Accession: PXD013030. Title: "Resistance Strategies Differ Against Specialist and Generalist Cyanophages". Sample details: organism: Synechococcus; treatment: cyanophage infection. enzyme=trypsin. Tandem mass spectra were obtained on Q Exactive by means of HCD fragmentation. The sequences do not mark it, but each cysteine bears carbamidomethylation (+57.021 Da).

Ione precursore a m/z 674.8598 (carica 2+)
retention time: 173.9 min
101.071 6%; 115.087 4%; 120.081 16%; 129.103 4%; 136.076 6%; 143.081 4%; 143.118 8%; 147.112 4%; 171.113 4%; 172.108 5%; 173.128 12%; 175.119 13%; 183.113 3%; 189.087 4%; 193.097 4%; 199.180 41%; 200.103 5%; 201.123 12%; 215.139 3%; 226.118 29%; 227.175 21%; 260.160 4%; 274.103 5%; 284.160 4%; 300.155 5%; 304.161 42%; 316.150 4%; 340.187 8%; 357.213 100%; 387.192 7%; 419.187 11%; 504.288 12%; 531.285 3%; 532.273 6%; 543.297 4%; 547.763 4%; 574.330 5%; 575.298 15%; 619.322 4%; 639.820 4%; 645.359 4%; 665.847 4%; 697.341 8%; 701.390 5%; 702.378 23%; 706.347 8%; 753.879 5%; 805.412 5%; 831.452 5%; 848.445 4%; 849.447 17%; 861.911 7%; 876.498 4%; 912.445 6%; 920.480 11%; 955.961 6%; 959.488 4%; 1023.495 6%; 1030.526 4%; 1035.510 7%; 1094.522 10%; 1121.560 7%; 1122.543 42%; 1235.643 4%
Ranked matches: {"ILSDAFGLIN(deam)ER": "99%"}
PTMs: deamidation on N10
Monoisotopic mass: 1347.7034 Da
Error: +1.2 ppm
Intensity explained: 46%
Cleavages seen: 10 of 11
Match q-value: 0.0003
Neutral mass: 1347.705 Da
Order taken from the database: none
Explained peaks:
175.119: y(1)
304.161: y(2)
419.187: y(3)
532.273: y(4)
645.359: y(5)
702.378: y(6)
849.447: y(7)
920.480: y(8)
1035.510: y(9)
1122.543: y(10)
227.175: b(2)
199.180: a(2)
665.847: p-H2O++
143.118: int. GL-CO
171.113: int. GL
173.128: int. LS-CO
183.113: int. LS-H2O
201.123: int. LS
274.103: int. SDA
316.150: int. LSD
120.081: imm(F)